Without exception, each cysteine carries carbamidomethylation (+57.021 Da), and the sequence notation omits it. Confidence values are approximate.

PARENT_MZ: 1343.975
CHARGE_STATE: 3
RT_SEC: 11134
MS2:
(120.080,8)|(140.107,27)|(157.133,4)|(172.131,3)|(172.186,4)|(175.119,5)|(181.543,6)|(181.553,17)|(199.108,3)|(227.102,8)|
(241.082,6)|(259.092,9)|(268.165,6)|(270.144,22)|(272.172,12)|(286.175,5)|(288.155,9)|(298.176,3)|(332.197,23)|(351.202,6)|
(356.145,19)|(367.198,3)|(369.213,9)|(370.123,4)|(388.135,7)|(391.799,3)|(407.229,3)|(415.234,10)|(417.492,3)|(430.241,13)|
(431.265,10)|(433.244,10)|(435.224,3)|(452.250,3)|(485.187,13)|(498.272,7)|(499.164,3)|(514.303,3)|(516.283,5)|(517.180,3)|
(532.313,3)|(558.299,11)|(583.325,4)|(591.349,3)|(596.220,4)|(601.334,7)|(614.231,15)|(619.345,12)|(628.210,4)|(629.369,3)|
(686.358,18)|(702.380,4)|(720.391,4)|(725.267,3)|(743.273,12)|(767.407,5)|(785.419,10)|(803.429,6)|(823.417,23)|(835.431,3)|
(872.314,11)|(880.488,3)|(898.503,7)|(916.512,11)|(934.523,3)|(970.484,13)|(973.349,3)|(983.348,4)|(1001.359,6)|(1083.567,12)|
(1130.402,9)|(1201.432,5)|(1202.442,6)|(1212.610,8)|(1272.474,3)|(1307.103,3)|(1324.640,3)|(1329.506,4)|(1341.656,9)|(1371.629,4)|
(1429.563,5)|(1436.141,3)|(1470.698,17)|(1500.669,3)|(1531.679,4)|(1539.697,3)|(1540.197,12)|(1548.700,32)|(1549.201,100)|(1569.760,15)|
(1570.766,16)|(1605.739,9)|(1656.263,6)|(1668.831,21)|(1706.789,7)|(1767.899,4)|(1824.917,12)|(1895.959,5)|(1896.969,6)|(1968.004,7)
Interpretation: STVFK[Propionyl]TTIPEEEEEEEEAAGVVVEEELFHQQGTPR (90%)
Modified residues: propionylation on K5 | Molecular formula: C175H269N43O66 | Explained intensity: 64%
Interpreted peaks: 175.119 is y1 | 272.172 is y2 | 430.241 is y4 | 558.299 is y5 | 686.358 is y6 | 823.417 is y7 | 970.484 is y8 | 1083.567 is y9 | 1212.610 is y10 | 1341.656 is y11 | 1470.698 is y12 | 1569.760 is y13 | 1668.831 is y14 | 1767.899 is y15 | 1824.917 is y16 | 1895.959 is y17 | 1548.700 is y27++ | 288.155 is b3 | 435.224 is b4 | 619.345 is b5 | 720.391 is b6 | 934.523 is b8 | 1539.697 is y27-H2O++ | 1540.197 is y27-NH3++ | 270.144 is b3-H2O | 601.334 is b5-H2O | 702.380 is b6-H2O | 803.429 is b7-H2O | 916.512 is b8-H2O | 407.229 is a4 | 591.349 is a5 | 356.145 is internal PEE | 370.123 is internal EEE-H2O | 388.135 is internal EEE | 415.234 is internal FK[Propionyl]T-H2O | 431.265 is internal VFK[Propionyl] | 433.244 is internal FK[Propionyl]T | 485.187 is internal PEEE | 517.180 is internal EEEE | 532.313 is internal TVFK[Propionyl] | 614.231 is internal PEEEE | 743.273 is internal PEEEEE | 120.080 is imm F | 1549.201 is y27++ 13C | 1570.766 is y13 13C | 1896.969 is y17 13C

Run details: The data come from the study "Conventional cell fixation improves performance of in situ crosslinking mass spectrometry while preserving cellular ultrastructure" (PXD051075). Organisms in this study: Escherichia coli and Homo sapiens. Conditions of this sample: strain: A549; material: cells; treatment: 4% formaldehyde fixation; dose: 1 mM labeling reagent; time: 30 min labeling; medium: Ham's F-12K with 10% FBS. Proteolysis: trypsin. Run on Orbitrap Eclipse, fragmented with HCD.